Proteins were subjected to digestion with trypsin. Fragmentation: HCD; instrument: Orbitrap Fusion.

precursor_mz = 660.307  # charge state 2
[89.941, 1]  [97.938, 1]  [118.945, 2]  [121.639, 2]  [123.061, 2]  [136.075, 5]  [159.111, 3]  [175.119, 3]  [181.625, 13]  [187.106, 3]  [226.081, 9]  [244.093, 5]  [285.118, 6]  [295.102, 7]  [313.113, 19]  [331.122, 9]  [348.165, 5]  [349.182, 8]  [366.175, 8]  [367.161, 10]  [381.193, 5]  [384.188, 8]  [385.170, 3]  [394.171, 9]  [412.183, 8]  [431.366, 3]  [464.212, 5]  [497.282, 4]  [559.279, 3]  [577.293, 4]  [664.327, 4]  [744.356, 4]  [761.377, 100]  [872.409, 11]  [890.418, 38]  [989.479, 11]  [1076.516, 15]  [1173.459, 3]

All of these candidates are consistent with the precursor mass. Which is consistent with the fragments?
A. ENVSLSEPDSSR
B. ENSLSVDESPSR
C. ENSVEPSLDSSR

C, peptide ENSVEPSLDSSR.

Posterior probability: 99%
Fragment matches:
internal SV-28: 159.111
y1: 175.119
internal SV: 187.106
b2-18: 226.081
b2: 244.093
b3-18: 313.113
b3: 331.122
y3: 349.182
y7^2: 381.193
b4-18: 412.183
y4: 464.212
y5-18: 559.279
y5: 577.293
y6: 664.327
y7-17: 744.356
y7: 761.377
y8-18: 872.409
y8: 890.418
y9: 989.479
y10: 1076.516